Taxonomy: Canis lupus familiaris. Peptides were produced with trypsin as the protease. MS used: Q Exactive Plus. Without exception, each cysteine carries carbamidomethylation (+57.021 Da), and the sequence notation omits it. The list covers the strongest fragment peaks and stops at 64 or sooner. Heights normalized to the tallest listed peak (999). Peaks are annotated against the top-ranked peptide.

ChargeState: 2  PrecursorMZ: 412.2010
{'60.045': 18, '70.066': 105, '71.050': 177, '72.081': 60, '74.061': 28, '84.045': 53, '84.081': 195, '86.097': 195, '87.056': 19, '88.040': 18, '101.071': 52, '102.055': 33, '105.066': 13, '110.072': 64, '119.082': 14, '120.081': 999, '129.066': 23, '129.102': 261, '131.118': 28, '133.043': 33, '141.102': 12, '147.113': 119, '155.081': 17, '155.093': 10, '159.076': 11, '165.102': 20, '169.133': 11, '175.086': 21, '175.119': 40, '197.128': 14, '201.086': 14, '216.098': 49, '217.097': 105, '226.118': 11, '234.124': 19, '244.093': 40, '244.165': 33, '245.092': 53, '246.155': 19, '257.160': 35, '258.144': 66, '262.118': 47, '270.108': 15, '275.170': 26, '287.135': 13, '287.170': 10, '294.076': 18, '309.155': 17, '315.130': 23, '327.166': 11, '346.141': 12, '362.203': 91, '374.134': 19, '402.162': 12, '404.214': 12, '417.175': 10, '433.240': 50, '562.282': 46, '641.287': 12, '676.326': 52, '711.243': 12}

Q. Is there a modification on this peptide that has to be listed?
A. No, none to report.

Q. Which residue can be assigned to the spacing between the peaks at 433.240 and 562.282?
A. The gap comes to 129.042. The residue that fits is glutamate (E), residue mass 129.043.

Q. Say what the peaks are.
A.
60.05	immonium S
84.05	immonium E-H2O
84.08	immonium K-NH3
87.06	immonium N
101.07	immonium Q
102.06	immonium E
120.08	immonium F
129.10	y1-H2O
147.11	y1
159.08	internal AS
201.09	internal EA
216.10	internal SQ
234.12	a2
244.09	internal NE
245.09	b2-NH3
257.16	y2-H2O
258.14	y2-NH3
262.12	b2
275.17	y2
287.14	internal ASQ
315.13	internal NEA
362.20	y3
374.13	b3-NH3
402.16	internal NEAS
433.24	y4
562.28	y5
676.33	y6

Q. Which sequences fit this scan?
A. FNEASQK, 99%

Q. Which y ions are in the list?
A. y1, y2, y3, y4, y5 and y6.

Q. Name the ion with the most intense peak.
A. m/z 120.081 is assigned as immonium F, that is, the immonium ion of phenylalanine.

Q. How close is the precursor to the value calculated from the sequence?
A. Taking 412.2009 as the calculated m/z, the error equals +0.3 ppm.